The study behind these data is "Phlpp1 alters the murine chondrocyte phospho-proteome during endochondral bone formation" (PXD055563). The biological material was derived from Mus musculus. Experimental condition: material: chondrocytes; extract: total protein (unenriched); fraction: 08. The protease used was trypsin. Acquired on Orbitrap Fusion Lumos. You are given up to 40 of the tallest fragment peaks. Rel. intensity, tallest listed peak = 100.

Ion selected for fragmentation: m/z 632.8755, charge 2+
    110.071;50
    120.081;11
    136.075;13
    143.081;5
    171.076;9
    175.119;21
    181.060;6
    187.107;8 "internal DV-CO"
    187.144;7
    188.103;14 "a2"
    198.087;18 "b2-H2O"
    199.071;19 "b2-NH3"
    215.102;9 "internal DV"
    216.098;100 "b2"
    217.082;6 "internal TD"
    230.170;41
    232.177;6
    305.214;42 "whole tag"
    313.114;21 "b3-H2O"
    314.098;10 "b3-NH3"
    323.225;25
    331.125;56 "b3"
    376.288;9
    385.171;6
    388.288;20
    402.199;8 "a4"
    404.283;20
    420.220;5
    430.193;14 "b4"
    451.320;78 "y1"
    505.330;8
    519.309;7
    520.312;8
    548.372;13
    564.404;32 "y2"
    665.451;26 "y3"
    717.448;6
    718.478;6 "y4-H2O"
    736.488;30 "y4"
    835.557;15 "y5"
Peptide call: NTDVVATLK[+304.2071] 99%
Modified residues: a TMTpro tag on K9 | Chemical formula: C49[13C]7H98N12[15N]2O18 | Precursor mass error: +0.4 ppm | Bonds covered: 7 of 8 | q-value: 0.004 | Protein's organism: Mus musculus | Order taken from the database: N1-T2